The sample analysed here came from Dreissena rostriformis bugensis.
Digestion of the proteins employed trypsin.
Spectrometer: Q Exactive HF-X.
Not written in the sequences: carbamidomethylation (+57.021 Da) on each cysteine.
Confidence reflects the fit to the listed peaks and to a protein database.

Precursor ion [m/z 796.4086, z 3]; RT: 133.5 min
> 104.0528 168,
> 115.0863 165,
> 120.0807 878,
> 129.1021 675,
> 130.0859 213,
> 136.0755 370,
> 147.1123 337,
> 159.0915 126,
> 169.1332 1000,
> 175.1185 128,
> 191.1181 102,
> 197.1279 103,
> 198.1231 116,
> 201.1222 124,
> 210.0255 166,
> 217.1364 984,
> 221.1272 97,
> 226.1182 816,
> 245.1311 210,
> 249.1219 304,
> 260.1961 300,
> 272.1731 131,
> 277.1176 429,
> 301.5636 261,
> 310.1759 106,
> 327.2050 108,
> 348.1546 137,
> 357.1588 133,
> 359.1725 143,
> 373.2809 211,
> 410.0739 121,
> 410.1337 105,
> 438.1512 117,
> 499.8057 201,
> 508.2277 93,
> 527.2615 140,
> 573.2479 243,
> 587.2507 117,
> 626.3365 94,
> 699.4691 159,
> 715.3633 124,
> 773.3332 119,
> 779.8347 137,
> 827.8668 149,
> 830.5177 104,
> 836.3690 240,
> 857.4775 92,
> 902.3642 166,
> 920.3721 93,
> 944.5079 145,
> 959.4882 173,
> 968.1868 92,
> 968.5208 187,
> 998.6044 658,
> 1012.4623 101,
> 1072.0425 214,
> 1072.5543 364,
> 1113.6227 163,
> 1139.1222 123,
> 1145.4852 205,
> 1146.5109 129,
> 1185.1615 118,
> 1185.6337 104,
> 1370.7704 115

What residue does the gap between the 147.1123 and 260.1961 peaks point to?
The gap equals 113.0838 and corresponds to leucine or isoleucine (L/I), which has a residue mass of 113.0841.

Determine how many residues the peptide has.
It contains 20 residues.

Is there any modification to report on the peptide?
The answer is no.

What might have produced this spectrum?
IMPQMTEWEKDPAMNLVIIK
Reliability: very strong

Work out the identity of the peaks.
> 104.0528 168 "imm. M",
> 115.0863 165 "?",
> 120.0807 878 "?",
> 129.1021 675 "y_1-H2O",
> 130.0859 213 "y_1-NH3",
> 136.0755 370 "?",
> 147.1123 337 "y_1",
> 159.0915 126 "imm. W",
> 169.1332 1000 "?",
> 175.1185 128 "?",
> 191.1181 102 "?",
> 197.1279 103 "?",
> 198.1231 116 "?",
> 201.1222 124 "?",
> 210.0255 166 "?",
> 217.1364 984 "a_2",
> 221.1272 97 "?",
> 226.1182 816 "?",
> 245.1311 210 "b_2",
> 249.1219 304 "?",
> 260.1961 300 "y_2",
> 272.1731 131 "?",
> 277.1176 429 "?",
> 301.5636 261 "?",
> 310.1759 106 "?",
> 327.2050 108 "?",
> 348.1546 137 "?",
> 357.1588 133 "internal-MPQ",
> 359.1725 143 "internal-MNL",
> 373.2809 211 "y_3",
> 410.0739 121 "?",
> 410.1337 105 "?",
> 438.1512 117 "?",
> 499.8057 201 "y_9++",
> 508.2277 93 "?",
> 527.2615 140 "internal-PAMNL",
> 573.2479 243 "?",
> 587.2507 117 "internal-PQMTE",
> 626.3365 94 "?",
> 699.4691 159 "y_6",
> 715.3633 124 "?",
> 773.3332 119 "?",
> 779.8347 137 "?",
> 827.8668 149 "?",
> 830.5177 104 "y_7",
> 836.3690 240 "b_14-NH3++",
> 857.4775 92 "?",
> 902.3642 166 "?",
> 920.3721 93 "?",
> 944.5079 145 "?",
> 959.4882 173 "y_16++",
> 968.1868 92 "?",
> 968.5208 187 "?",
> 998.6044 658 "y_9",
> 1012.4623 101 "?",
> 1072.0425 214 "y_18++",
> 1072.5543 364 "?",
> 1113.6227 163 "y_10",
> 1139.1222 123 "?",
> 1145.4852 205 "?",
> 1146.5109 129 "b_9",
> 1185.1615 118 "?",
> 1185.6337 104 "?",
> 1370.7704 115 "y_12"

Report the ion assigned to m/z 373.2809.
m/z: 373.2809 | Ion: y_3 | Description: the last 3 residues (IIK), charge 1+

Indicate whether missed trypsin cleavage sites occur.
1 skipped, after K10.

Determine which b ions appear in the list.
b2 and b9.

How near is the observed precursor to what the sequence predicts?
A theoretical m/z of 796.4106 puts the error at -2.5 ppm.